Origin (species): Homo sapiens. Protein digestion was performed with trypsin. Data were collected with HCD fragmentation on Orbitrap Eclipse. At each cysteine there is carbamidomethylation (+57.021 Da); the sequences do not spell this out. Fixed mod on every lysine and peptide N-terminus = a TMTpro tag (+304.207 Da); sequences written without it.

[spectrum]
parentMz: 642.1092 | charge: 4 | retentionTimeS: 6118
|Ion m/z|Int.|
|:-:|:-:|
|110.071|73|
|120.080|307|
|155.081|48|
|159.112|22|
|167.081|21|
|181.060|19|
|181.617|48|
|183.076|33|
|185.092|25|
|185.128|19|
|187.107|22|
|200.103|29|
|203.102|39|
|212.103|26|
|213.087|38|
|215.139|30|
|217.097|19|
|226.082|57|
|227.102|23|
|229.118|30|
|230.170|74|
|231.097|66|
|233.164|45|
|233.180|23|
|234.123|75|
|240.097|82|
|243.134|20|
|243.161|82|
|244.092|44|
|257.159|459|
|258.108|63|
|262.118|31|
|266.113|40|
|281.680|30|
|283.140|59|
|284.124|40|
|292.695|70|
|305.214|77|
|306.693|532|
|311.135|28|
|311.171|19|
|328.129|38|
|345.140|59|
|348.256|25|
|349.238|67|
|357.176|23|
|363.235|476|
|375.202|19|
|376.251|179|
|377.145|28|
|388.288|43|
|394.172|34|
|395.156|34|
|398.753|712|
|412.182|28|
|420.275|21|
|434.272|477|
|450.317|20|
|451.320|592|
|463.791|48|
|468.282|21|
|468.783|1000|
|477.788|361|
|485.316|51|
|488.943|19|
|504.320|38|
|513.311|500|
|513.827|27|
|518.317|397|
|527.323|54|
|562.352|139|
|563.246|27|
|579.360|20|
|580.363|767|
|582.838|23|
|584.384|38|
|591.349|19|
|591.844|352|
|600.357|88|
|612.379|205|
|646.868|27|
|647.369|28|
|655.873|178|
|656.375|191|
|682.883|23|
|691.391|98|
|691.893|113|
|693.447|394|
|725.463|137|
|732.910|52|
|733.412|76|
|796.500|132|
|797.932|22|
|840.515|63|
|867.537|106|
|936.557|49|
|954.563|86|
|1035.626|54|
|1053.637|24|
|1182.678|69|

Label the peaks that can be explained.
451.32 = y1 +K | 580.36 = y2 +E | 693.45 = y3 +L | 840.52 = y4 +F | 376.25 = b1 +A | 513.31 = b2 +H | 257.16 = b2++ | 612.38 = b3 +V | 306.69 = b3++ | 725.46 = b4 +L | 363.24 = b4++ | 796.50 = b5 +A | 398.75 = b5++ | 867.54 = b6 +A | 434.27 = b6++ | 954.56 = b7 +S | 477.79 = b7++ | 1053.64 = b8 +V | 527.32 = b8++ | 1182.68 = b9 +E | 591.84 = b9++ | 655.87 = b10++ +Q | 691.39 = b11++ +A | 562.35 = y2-H2O | 281.68 = y2-H2O++ | 936.56 = b7-H2O | 468.78 = b7-H2O++ | 1035.63 = b8-H2O | 518.32 = b8-H2O++ | 582.84 = b9-H2O++ | 646.87 = b10-H2O++ | 682.88 = b11-NH3++ | 732.91 = b12-H2O++ | 348.26 = a1 | 485.32 = a2 | 584.38 = a3 | 159.11 = int SV-CO | 185.13 = int LA | 187.11 = int SV | 200.10 = int QA | 203.10 = int TE-CO | 213.09 = int TE-H2O | 215.14 = int LE-CO | 226.08 = int EN-H2O | 229.12 = int VE | 231.10 = int TE | 234.12 = int NF-CO | 240.10 = int EQ-H2O | 243.13 = int LE | 244.09 = int EN | 258.11 = int EQ | 262.12 = int NF | 345.14 = int TEN | 357.18 = int VEQ | 375.20 = int NFL | 110.07 = Imm-H | 120.08 = Imm-F | 305.21 = tag ion | 647.37 = b10-H2O++ isotope | 656.38 = b10++ isotope | 691.89 = b11++ isotope | 733.41 = b12-H2O++ isotope

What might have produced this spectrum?
AHVLAASVEQATENFLEK, good

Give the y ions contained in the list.
y1, y2, y3 and y4.